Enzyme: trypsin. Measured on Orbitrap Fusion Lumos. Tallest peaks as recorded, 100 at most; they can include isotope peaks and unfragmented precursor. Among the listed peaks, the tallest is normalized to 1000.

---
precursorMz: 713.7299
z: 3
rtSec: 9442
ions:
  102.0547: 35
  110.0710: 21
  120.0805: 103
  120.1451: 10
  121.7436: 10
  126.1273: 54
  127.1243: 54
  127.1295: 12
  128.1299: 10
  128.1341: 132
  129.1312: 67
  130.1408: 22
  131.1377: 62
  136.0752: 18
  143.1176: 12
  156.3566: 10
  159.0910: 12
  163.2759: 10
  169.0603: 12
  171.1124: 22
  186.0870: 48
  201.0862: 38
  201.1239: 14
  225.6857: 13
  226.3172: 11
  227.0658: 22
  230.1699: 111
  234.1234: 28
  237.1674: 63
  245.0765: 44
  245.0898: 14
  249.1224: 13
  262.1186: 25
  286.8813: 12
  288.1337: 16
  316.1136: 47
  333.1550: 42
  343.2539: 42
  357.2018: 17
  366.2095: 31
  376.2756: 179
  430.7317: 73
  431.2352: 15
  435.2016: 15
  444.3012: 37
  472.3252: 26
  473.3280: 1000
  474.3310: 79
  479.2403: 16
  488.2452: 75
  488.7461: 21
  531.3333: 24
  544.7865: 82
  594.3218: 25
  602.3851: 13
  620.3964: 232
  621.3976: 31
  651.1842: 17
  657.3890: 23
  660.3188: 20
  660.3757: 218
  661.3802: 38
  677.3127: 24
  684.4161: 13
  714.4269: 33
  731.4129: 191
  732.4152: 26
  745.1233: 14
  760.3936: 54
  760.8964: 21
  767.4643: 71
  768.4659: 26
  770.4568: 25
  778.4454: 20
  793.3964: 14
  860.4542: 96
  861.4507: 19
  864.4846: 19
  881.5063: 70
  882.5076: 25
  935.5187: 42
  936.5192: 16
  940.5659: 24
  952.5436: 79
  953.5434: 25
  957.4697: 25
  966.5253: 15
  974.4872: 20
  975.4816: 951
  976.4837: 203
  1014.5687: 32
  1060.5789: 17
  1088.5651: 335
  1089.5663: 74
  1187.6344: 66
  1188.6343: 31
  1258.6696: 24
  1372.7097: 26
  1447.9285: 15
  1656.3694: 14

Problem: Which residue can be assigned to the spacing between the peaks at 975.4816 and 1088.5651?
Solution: For a gap of 113.0835, the match is leucine or isoleucine (L/I), with residue mass 113.0841.

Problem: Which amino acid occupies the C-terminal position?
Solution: Lysine [K].

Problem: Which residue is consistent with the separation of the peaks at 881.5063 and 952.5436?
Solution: Gap: 71.0373 | Match: alanine (A) | Residue mass: 71.0371

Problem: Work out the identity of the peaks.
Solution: 102.0547 E immonium; 120.0805 F immonium; 126.1273 reporter ion; 127.1243 reporter ion; 127.1295 reporter ion; 128.1299 reporter ion; 128.1341 reporter ion; 129.1312 reporter ion; 130.1408 reporter ion; 131.1377 reporter ion; 143.1176 internal-VA-CO; 171.1124 internal-VA; 186.0870 internal-AN; 201.0862 internal-EA; 227.0658 internal-ED-H2O; 230.1699 intact tag; 234.1234 internal-NF-CO; 237.1674 y2 2+; 245.0765 internal-ED; 262.1186 internal-NF; 316.1136 internal-AED; 333.1550 internal-ANF; 343.2539 b1; 376.2756 y1; 444.3012 b2; 473.3280 y2; 474.3310 y2 isotope; 531.3333 b3; 602.3851 y3-H2O; 620.3964 y3; 621.3976 y3 isotope; 660.3757 b4; 661.3802 b4 isotope; 731.4129 b5; 732.4152 b5 isotope; 767.4643 y4; 768.4659 y4 isotope; 860.4542 b6; 861.4507 b6 isotope; 864.4846 y5-NH3; 881.5063 y5; 882.5076 y5 isotope; 935.5187 y6-NH3; 936.5192 y6-NH3 isotope; 952.5436 y6; 953.5434 y6 isotope; 957.4697 b7-H2O; 975.4816 b7; 976.4837 b7 isotope; 1088.5651 b8; 1089.5663 b8 isotope; 1187.6344 b9; 1188.6343 b9 isotope; 1258.6696 b10; 1372.7097 b11

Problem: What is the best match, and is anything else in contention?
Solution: [TMT6plex]-ITSEAEDLVANFFPK[TMT6plex]
Certainty: confident, 99%
Runners-up: none in contention

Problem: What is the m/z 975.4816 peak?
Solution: m/z 975.4816 corresponds to b7, i.e. the first 7 residues (ITSEAED), charge 1+.

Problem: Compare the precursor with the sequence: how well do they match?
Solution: With a calculated m/z of 713.7294, the error comes to +0.6 ppm.

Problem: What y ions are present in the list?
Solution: y1, y2, y3, y4, y5 and y6.

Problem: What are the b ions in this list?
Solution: b1, b2, b3, b4, b5, b6, b7, b8, b9, b10 and b11.